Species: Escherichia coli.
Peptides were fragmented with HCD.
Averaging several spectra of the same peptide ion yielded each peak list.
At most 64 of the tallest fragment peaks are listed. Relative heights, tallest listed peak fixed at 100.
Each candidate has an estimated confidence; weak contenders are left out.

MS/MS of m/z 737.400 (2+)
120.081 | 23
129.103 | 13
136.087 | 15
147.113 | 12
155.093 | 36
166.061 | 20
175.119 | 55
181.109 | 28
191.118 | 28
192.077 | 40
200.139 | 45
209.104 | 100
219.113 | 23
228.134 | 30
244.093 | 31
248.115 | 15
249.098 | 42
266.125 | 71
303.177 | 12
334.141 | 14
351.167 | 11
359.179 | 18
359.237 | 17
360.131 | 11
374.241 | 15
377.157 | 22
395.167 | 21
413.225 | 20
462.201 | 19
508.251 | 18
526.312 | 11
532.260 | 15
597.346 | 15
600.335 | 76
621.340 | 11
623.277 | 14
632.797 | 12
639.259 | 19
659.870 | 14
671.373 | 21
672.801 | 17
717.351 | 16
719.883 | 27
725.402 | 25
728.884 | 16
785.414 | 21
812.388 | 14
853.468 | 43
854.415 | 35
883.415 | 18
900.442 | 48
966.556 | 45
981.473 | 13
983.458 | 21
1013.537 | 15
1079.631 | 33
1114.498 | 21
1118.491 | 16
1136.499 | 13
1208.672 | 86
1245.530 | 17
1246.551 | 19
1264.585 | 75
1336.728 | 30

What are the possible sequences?
#1 HQELLQQALTHR (prob. 99%)

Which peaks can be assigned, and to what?
mz,ion
1208.67,y10
266.13,b2
175.12,y1
966.56,y8
853.47,y7
249.10,b2-NH3
1079.63,y9
1336.73,y11
725.40,y6
377.16,b3-H2O
395.17,b3
413.23,y3
508.25,b4
728.88,prec-NH3++
248.12,b2-H2O
597.35,y5
659.87,y11-H2O++
621.34,b5
526.31,y4

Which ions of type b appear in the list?
b2, b3, b4 and b5.

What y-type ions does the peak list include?
y1, y3, y4, y5, y6, y7, y8, y9, y10 and y11.

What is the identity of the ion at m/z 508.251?
m/z 508.251: b4, the first 4 residues (HQEL), charge 1+.